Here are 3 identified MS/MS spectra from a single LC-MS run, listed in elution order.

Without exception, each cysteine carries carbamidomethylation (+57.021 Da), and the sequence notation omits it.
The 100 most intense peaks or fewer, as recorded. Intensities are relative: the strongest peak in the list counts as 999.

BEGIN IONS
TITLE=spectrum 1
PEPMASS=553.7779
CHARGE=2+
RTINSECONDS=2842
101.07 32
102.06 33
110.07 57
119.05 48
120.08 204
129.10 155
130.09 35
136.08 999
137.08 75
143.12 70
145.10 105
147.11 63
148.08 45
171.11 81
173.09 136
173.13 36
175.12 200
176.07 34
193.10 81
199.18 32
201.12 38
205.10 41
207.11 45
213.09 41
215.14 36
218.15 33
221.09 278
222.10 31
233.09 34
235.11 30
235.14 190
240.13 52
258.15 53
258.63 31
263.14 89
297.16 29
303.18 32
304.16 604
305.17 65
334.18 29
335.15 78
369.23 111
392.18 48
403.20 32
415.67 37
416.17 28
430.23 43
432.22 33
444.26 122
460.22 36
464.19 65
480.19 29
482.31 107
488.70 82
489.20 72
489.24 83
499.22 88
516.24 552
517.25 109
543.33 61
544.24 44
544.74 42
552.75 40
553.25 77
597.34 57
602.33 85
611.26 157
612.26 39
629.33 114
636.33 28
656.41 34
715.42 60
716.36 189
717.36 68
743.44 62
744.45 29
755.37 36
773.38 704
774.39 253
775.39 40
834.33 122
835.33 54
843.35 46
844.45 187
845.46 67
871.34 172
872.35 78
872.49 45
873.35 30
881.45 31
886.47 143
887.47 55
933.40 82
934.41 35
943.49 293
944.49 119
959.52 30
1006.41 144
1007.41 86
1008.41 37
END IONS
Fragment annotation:
175.12 → y1 +R
304.16 → y2 +E
516.24 → y4 +PD
629.33 → y5 +I
716.36 → y6 +S
773.38 → y7 +G
886.47 → y8 +L
943.49 → y9 +G
221.09 → b2 +YG
334.18 → b3 +L
499.22 → y4-NH3
755.37 → y7-H2O
460.22 → b5-H2O
193.10 → a2
143.12 → int GL-CO
171.11 → int GL
173.13 → int SI-CO
201.12 → int SI
213.09 → int PD
240.13 → int LGS-H2O
258.15 → int LGS
102.06 → immonium E
136.08 → immonium Y
137.08 → immonium Y isotope
222.10 → b2 isotope
305.17 → y2 isotope
517.25 → y4 isotope
717.36 → y6 isotope
774.39 → y7 isotope
775.39 → y7 2nd isotope
887.47 → y8 isotope
944.49 → y9 isotope
Best hit: YGLGSIPDER
Confidence in the match: 0.99

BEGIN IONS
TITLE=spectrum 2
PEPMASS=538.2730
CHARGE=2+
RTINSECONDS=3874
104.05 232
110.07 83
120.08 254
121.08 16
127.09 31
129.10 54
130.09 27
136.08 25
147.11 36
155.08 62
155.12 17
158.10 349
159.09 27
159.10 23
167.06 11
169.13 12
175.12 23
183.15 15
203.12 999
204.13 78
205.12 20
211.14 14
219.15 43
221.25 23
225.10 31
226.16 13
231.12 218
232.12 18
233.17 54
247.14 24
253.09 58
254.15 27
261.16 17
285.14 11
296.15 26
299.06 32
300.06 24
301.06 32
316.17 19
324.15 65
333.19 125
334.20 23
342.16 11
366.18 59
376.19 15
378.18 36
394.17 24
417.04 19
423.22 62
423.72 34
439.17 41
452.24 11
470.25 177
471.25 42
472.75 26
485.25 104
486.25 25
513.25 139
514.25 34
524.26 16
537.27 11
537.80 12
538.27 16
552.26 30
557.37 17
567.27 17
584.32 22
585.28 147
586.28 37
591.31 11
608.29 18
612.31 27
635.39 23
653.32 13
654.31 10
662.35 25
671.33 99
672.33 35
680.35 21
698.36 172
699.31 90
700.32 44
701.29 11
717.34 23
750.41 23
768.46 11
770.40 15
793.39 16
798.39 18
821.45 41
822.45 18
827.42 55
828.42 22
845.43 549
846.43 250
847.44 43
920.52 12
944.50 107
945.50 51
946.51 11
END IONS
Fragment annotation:
147.11 → y1 +K
333.19 → y2 +W
470.25 → y3 +H
585.28 → y4 +D
698.36 → y5 +L
845.43 → y6 +F
423.22 → y6++
944.50 → y7 +V
472.75 → y7++
231.12 → b2 +MV
378.18 → b3 +F
129.10 → y1-H2O
130.09 → y1-NH3
316.17 → y2-NH3
452.24 → y3-H2O
567.27 → y4-H2O
680.35 → y5-H2O
827.42 → y6-H2O
203.12 → a2
219.15 → int VF-CO
225.10 → int DH-CO
233.17 → int FL-CO
247.14 → int VF
253.09 → int DH
261.16 → int FL
296.15 → int HW-CO
324.15 → int HW
366.18 → int LDH
376.19 → int FLD
439.17 → int DHW
513.25 → int FLDH
552.26 → int LDHW
104.05 → immonium M
110.07 → immonium H
120.08 → immonium F
159.09 → immonium W
121.08 → immonium F isotope
204.13 → a2 isotope
232.12 → b2 isotope
334.20 → y2 isotope
423.72 → y6++ isotope
471.25 → y3 isotope
514.25 → int FLDH isotope
586.28 → y4 isotope
828.42 → y6-H2O isotope
846.43 → y6 isotope
847.44 → y6 2nd isotope
945.50 → y7 isotope
946.51 → y7 2nd isotope
Best hit: MVFLDHWK
Confidence in the match: 0.99

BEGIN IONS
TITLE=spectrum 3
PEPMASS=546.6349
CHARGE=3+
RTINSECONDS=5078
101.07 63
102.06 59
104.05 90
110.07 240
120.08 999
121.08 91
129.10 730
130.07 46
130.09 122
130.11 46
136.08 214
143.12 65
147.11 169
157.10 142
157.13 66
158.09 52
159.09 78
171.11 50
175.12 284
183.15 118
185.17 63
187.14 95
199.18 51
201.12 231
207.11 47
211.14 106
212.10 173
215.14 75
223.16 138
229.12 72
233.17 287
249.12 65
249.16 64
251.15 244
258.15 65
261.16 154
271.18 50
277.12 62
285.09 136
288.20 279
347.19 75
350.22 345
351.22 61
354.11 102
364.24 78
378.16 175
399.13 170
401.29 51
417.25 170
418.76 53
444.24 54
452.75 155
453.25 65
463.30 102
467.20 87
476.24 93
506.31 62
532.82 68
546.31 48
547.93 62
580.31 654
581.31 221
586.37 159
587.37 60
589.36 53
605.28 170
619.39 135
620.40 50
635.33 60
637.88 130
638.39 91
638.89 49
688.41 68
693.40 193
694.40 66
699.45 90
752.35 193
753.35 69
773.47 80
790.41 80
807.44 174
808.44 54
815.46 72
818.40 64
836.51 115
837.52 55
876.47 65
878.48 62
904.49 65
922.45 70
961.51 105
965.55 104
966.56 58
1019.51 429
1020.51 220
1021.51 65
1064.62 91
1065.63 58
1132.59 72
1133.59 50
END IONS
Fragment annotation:
147.11 → y1 +K
347.19 → y3 +AE
476.24 → y4 +E
605.28 → y5 +E
752.35 → y6 +F
922.45 → y8 +GL
1019.51 → y9 +P
1132.59 → y10 +L
635.33 → y11++ +H
157.10 → b2 +GV
506.31 → b5 +VIH
619.39 → b6 +L
773.47 → b8 +PG
130.09 → y1-NH3
258.15 → y2-H2O
129.10 → a2
350.22 → int VIH
364.24 → int IHL
463.30 → int VIHL
102.06 → immonium E
110.07 → immonium H
120.08 → immonium F
121.08 → immonium F isotope
130.11 → a2 isotope
351.22 → int VIH isotope
620.40 → b6 isotope
753.35 → y6 isotope
1020.51 → y9 isotope
1021.51 → y9 2nd isotope
1133.59 → y10 isotope
Best hit: GVVIHLPGLFEEAEK
Confidence in the match: 0.99

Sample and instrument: Taxonomy: Homo sapiens. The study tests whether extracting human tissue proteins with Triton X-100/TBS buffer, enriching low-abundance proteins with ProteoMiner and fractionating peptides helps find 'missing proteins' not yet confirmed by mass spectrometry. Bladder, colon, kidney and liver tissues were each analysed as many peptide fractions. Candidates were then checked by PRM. Conditions of this sample: material: bladder tissue; method: LC-MS/MS, Q Exactive HF. The fragmentation method was HCD.